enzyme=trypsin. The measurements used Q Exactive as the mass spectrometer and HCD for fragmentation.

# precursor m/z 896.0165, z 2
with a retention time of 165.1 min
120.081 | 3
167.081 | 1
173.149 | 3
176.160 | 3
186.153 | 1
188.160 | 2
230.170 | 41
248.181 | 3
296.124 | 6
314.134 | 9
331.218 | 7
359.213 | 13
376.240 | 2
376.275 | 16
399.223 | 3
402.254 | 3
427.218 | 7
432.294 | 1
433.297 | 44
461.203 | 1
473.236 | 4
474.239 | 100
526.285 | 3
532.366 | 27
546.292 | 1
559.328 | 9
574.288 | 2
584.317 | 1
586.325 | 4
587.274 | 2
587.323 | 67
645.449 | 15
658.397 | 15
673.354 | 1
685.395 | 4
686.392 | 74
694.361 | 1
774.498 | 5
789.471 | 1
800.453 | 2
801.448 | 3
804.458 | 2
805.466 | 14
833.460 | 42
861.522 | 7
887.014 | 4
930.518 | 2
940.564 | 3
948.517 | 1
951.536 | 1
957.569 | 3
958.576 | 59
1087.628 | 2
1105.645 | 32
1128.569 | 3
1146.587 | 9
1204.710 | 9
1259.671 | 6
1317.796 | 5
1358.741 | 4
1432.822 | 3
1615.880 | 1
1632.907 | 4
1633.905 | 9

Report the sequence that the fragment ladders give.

At charge 2+, a precursor m/z of 896.0165 gives a neutral mass of 1790.018 Da.

y series read C-terminus first; origin at water plus a proton (19.018):
y1 376.275: +357.257 = K(+229.16)
y2 433.297: +57.022 = G
y3 532.366: +99.069 = V
y4 645.449: +113.083 = L/I
y5 774.498: +129.049 = E
y6 861.522: +87.024 = S
y7 958.576: +97.054 = P
y8 1105.645: +147.069 = F
y9 1204.710: +99.065 = V
y10 1317.796: +113.086 = L/I
y11 1432.822: +115.026 = D
MH+ minus the last y ion: 358.20 = E with the terminal +229.16

b ladder, starting at 1.007 for a proton, read from the N-terminus:
b1 359.213: +358.206 = E with the terminal +229.16
b2 474.239: +115.026 = D
b3 587.323: +113.084 = L/I
b4 686.392: +99.069 = V
b5 833.460: +147.068 = F
b6 930.518: +97.058 = P
b8 1146.587: +216.069 = a gap consistent with D + T, or E + S
b9 1259.671: +113.084 = L/I
b10 1358.741: +99.070 = V
From the last b ion to the whole peptide (MH+, less water): 414.27 = a gap consistent with G + K(+229.16)

With a calculated mass of 1790.023 Da, (tmt)-EDLVFPSEIVGK(tmt) is the matched peptide. The steps do not tell L from I, so the letters chosen there are not shown by the ladders.

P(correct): 99%
Fragment ions: y1 +K(tmt) (376.275); y2 +G (433.297); y3 +V (532.366); y4 +I (645.449); y5 +E (774.498); y6 +S (861.522); y7 +P (958.576); y8 +F (1105.645); y9 +V (1204.710); y10 +L (1317.796); y11 +D (1432.822); b1 +(tmt)-E (359.213); b2 +D (474.239); b3 +L (587.323); b4 +V (686.392); b5 +F (833.460); b6 +P (930.518); b8 +SE (1146.587); b9 +I (1259.671); b10 +V (1358.741); y7-H2O (940.564); y8-H2O (1087.628); b8-H2O (1128.569); a1 (331.218); a3 (559.328); a4 (658.397); a5 (805.466); prec-H2O(2+) (887.014); int(PSE-H2O) (296.124); int(PSE) (314.134); int(EIVG) (399.223); int(PSEI) (427.218); int(FPSE) (461.203); int(PSEIV) (526.285); imm(F) (120.081); intact tag (230.170)